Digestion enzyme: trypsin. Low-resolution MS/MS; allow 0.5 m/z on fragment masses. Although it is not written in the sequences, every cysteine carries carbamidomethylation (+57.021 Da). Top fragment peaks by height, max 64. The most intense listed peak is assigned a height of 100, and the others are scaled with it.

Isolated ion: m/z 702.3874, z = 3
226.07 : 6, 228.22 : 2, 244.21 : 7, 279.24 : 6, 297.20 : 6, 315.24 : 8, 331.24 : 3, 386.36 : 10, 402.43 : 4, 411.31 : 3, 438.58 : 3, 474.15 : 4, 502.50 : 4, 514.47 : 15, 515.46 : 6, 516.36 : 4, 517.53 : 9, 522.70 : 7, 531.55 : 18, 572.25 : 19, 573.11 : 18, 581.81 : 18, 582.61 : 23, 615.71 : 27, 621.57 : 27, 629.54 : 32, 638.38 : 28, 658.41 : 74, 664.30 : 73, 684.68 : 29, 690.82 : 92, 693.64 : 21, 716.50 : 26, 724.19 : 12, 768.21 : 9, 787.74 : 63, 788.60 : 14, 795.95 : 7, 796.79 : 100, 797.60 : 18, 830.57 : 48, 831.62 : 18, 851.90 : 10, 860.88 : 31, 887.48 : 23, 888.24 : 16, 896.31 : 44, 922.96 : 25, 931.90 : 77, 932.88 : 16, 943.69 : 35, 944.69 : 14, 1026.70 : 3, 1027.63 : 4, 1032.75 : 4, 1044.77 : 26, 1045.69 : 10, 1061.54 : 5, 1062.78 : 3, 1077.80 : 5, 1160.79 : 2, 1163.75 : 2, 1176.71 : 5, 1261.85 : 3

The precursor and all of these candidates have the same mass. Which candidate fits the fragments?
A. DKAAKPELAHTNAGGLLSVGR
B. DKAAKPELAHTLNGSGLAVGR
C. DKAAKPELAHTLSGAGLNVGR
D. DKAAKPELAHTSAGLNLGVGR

B.

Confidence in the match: 99%
Annotation:
b2-H2O	226.07
b2	244.21
b3	315.24
y3	331.24
b4	386.36
y4	402.43
b5	514.47
b10^2 or y16^3	531.55
y6	572.25
b11^2	581.81
y19^3	621.57
b12-H2O^2	629.54
b12^2	638.38
y20^3	664.30
y8	716.50
b14^2	724.19
b16^2	795.95
y16^2	796.79
y9	830.57
y9 isotope	831.62
y17^2	860.88
y18^2	896.31
y19^2	931.90
y10	943.69
y10 isotope	944.69
y11-H2O	1026.70
y11-NH3	1027.63
y11	1044.77
y11 isotope	1045.69
b10	1061.54
y12-H2O	1163.75